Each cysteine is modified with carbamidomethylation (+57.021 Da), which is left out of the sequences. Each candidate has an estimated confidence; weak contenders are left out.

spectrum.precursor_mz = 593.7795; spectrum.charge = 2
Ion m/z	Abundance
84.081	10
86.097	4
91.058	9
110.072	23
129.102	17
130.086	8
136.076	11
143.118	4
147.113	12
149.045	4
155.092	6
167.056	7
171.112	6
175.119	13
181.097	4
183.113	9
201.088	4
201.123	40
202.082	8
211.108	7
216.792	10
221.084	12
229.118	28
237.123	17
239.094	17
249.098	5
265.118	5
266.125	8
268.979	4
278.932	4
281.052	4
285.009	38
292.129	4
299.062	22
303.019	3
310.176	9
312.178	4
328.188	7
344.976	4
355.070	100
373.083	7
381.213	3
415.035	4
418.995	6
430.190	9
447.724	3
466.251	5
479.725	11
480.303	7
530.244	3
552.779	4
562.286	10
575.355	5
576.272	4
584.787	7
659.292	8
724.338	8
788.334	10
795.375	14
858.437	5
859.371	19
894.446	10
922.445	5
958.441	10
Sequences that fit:
1) EVVAEEM[+15.9949]AHR (99%)
Chemical formula: C48H79N15O18S; Error: -0.3 ppm; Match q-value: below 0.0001; Source protein: Formin-binding protein 1-like (Fnbp1l, Q8K012); Residues: 87-96; Precursor neutral mass: 1185.544 Da; Order taken from the database: E1-V2, E6-A8
Peak identities: 175.119 y1, 312.178 y2, 659.292 y5, 788.334 y6, 859.371 y7, 430.190 y7 2+, 958.441 y8, 479.725 y8 2+, 229.118 b2, 328.188 b3, 466.251 y4-CH4SO, 724.338 y6-CH4SO, 795.375 y7-CH4SO, 894.446 y8-CH4SO, 447.724 y8-CH4SO 2+, 211.108 b2-H2O, 310.176 b3-H2O, 381.213 b4-H2O, 201.123 a2, 110.072 H immonium

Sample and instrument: Source species: Mus musculus. The sample: strain: C57BL/6; material: jejunum enterocytes. The enzyme used for digestion was trypsin. Fragmentation mode: HCD.